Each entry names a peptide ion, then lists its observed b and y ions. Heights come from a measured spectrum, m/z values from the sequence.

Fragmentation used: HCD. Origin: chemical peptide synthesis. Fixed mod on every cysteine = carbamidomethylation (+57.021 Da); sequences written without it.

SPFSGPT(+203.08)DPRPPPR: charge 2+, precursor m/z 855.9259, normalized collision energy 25
466.277	6	y4
719.431	100	y6
763.884	4	y12^2
992.421	46	b8
1245.575	3	b10

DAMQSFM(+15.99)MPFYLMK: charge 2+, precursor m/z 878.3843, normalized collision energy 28
147.113	32	y1
187.071	32	b2
278.153	33	y2
318.112	41	b3
391.237	50	y3
446.170	22	b4
533.202	24	b5
554.301	21	y4
719.832	23	y11^2
785.352	22	y12^2
798.422	100	y6
929.462	43	y7
1076.498	55	y8
1223.566	42	y9
1310.598	76	y10
1438.657	13	y11

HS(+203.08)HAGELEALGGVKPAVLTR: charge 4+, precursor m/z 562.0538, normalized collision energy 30
175.119	8	y1
283.122	6	b3^2
328.708	19	y6^2
389.251	3	y3
392.756	11	y7^2
411.672	2	b6^2
468.215	3	b7^2
470.801	6	y9^2
488.319	3	y4
499.311	28	y10^2
532.736	8	b8^2
555.853	18	y11^2
559.356	5	y5
568.254	10	b9^2
591.372	23	y12^2
606.679	14	y18^3
655.893	25	y13^2
656.409	100	y6
712.435	17	y14^2
784.504	14	y7
805.467	23	y16^2
840.986	18	y17^2
909.515	29	y18^2
997.615	17	y10
1110.699	3	y11

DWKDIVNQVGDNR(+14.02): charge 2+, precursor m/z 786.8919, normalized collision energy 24
189.135	6	y1
302.114	7	b2
303.178	45	y2
475.226	22	y4
545.235	11	b4
574.294	18	y5
636.339	56	y11^2
658.320	21	b5
729.378	100	y12^2
757.388	24	b6
816.396	36	y7
915.464	33	y8
1028.548	19	y9
1143.575	47	y10
1270.606	21	b11

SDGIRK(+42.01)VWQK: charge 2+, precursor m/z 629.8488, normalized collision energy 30
147.113	23	y1
203.066	4	b2
260.088	4	b3
275.171	13	y2
350.193	2	b6^2
399.727	5	b7^2
461.251	18	y3
492.767	14	b8^2
528.819	100	y8^2
556.796	12	b9^2
560.319	3	y4
586.333	3	y9^2
699.378	6	b6
730.425	3	y5
798.447	50	b7
886.526	2	y6
984.526	44	b8
1112.585	32	b9

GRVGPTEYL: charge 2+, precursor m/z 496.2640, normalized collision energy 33
132.102	19	y1
214.130	2	b2
284.664	1	b6^2
295.165	21	y2
313.198	1	b3
349.185	2	b7^2
370.220	4	b4
568.320	11	b6
697.363	100	b7
860.426	18	b8

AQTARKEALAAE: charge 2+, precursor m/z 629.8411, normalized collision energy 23
148.060	13	y1
200.103	32	b2
219.098	17	y2
290.135	13	y3
301.151	7	b3
403.219	5	y4
428.735	4	b8^2
474.256	4	y5
485.277	28	b9^2
520.796	76	b10^2
528.289	3	b5
530.293	6	y10^2
556.315	100	b11^2
594.323	5	y11^2
656.384	5	b6
731.393	2	y7
785.426	9	b7
856.464	11	b8
958.532	2	y9
969.548	15	b9
1040.585	8	b10
1059.579	6	y10
1111.622	3	b11

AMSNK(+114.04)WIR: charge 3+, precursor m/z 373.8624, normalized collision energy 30
175.119	69	y1
203.085	13	b2
288.203	61	y2
290.117	3	b3
358.714	12	y4^2
415.735	4	y5^2
459.251	5	y6^2
474.282	100	y3
716.420	31	y4
830.463	8	y5
917.495	11	y6

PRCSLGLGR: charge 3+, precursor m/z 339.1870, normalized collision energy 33
175.119	29	y1
207.600	7	b3^2
232.140	34	y2
251.116	7	b4^2
254.161	20	b2
345.224	15	y3
402.246	100	y4
414.192	9	b3
459.751	3	y8^2
501.224	35	b4
515.330	6	y5
602.362	2	y6
614.308	1	b5
671.329	6	b6

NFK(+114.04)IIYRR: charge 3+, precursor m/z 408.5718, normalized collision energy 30
175.119	21	y1
247.645	2	y3^2
262.119	3	b2
304.187	13	y4^2
309.174	4	b4^2
331.220	1	y2
360.729	57	y5^2
365.716	11	b5^2
481.798	85	y6^2
494.283	7	y3
555.333	100	y7^2
607.367	5	y4
720.452	2	y5

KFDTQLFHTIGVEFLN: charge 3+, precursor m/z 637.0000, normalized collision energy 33
133.061	100	y1
246.145	16	y2
276.171	3	b2
391.198	5	b3
509.261	6	b8^2
559.785	13	b9^2
616.327	6	b10^2
620.304	1	b5
644.838	27	b11^2
645.348	19	y11^2
694.372	21	b12^2
733.388	3	b6
758.893	51	b13^2
759.901	17	y13^2
832.428	13	b14^2
880.456	4	b7
888.970	2	b15^2
1017.515	3	b8
1118.563	2	b9
1231.647	1	b10

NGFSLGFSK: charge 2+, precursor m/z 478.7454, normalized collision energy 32
147.113	12	y1
172.072	39	b2
234.145	40	y2
276.163	1	y5^2
319.140	24	b3
381.213	15	y3
393.213	2	y7^2
438.235	68	y4
551.319	36	y5
638.351	100	y6
785.419	24	y7
842.441	22	y8

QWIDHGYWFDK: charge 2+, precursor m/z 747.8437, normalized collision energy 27
147.113	76	y1
262.140	81	y2
315.145	51	b2
409.208	59	y3
428.229	17	b3
476.719	33	y7^2
534.233	27	y8^2
590.775	26	y9^2
595.287	54	y4
680.315	9	b5
683.814	45	y10^2
758.351	25	y5
815.372	87	y6
900.400	21	b7
952.431	100	y7
1067.458	94	y8
1086.479	10	b8
1180.542	95	y9
1348.575	20	b10

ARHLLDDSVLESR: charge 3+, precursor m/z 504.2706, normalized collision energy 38
175.119	17	y1
183.106	4	b3^2
228.146	17	b2
239.648	9	b4^2
252.642	2	y4^2
262.151	59	y2
296.190	5	b5^2
353.703	18	b6^2
365.204	59	b3
391.194	35	y3
411.217	22	b7^2
454.733	8	b8^2
478.288	51	b4
504.278	100	y4
591.373	11	b5
603.346	20	y5
690.378	26	y6
706.399	15	b6
805.405	15	y7
821.426	26	b7
908.458	13	b8
920.432	19	y8
1007.527	4	b9
1033.516	3	y9